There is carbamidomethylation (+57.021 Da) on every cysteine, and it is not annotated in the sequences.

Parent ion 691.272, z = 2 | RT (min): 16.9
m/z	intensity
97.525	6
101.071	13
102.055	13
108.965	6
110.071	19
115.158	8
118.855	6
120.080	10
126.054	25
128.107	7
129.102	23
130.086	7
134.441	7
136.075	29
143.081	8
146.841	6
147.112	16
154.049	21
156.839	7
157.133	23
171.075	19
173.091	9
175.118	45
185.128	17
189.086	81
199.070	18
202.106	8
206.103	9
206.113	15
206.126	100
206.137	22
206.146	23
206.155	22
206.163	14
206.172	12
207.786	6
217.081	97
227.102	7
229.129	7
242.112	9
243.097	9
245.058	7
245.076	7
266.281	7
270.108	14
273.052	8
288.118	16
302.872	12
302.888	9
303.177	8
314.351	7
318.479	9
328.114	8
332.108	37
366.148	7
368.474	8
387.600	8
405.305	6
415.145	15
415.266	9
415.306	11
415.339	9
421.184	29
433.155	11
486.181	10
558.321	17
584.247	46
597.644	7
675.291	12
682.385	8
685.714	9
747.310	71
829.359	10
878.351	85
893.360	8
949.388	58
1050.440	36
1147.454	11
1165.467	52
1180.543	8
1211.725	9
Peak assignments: nothing assigned
Assignment: no confident match

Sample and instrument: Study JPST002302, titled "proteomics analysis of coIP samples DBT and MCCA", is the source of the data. The sample was sourced from Mus musculus. The sample: treatment: anti-MCCA antibody pull-down. The sample was digested using trypsin. Acquisition details: instrument Q Exactive, fragmentation HCD.